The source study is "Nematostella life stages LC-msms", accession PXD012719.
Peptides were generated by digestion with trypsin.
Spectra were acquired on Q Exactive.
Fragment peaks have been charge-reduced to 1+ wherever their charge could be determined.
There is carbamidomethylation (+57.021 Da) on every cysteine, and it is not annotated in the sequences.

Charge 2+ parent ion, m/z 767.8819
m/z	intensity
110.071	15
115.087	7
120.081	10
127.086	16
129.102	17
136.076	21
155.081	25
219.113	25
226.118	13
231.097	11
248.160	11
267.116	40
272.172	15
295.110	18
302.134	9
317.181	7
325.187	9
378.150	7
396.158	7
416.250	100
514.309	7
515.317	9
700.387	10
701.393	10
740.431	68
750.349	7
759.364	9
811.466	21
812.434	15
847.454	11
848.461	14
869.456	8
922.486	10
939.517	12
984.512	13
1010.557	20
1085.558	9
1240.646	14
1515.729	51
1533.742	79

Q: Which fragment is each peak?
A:
  129.102 y1-H2O
  136.076 Imm-Y
  226.118 PQ internal
  231.097 TE internal
  248.160 y2
  267.116 a2
  295.110 b2
  302.134 TEA internal
  325.187 PQV internal
  378.150 b3-H2O
  396.158 b3
  416.250 y4
  515.317 y5
  740.431 y7
  759.364 p-NH3(2+)
  811.466 y8
  939.517 y9
  1010.557 y10
  1240.646 y12

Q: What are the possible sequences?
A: YMTEAQAPQVPATK (99%)

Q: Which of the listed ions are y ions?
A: y2, y4, y5, y7, y8, y9, y10 and y12.